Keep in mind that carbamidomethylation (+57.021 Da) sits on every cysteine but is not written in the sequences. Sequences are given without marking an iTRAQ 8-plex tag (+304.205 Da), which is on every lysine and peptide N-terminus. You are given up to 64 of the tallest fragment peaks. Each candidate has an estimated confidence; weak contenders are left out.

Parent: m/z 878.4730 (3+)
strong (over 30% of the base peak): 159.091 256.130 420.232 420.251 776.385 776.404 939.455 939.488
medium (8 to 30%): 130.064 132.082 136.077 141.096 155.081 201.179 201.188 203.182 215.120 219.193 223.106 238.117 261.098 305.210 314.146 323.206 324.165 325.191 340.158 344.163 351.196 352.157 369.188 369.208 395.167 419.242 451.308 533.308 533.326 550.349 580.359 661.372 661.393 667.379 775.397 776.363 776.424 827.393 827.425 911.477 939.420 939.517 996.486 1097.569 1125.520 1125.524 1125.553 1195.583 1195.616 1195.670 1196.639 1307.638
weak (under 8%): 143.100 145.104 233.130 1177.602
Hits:
- DIQDYWISLPGTLCSEK [99%]
PTMs: only the fixed ones; Elemental formula: C104[13C]14H185N27[15N]2O36S; Mass error: +11.5 ppm; Protein's organism: Rattus norvegicus; Observed mass: 2632.397 Da; Order not fixed by the main ion series: I7-L9, P10-L13, C14-S15, E16-K17
Fragment matches: 776.404 b(4), 420.232 b(1), 159.091 W immonium, 256.130 int(PGT), 939.488 b(5), 1195.616 y(8), 136.077 Y immonium, 661.372 b(3), 238.117 int(PGT-H2O), 533.326 b(2), 1125.553 b(6), 827.425 y(4), 911.477 a(5), 305.210 whole tag, 1307.638 b(8)-H2O, 580.359 y(2), 325.191 y(3)-H2O++, 1177.602 y(8)-H2O

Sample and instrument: Species sampled: Rattus norvegicus. Recorded for this sample: strain: Sprague-Dawley; material: whole brain tissue; time: 24 h after surgery; mixed groups: cecal ligation and puncture sepsis and sham surgery. The digesting enzyme was trypsin. The mass spectrometer was TripleTOF 5600.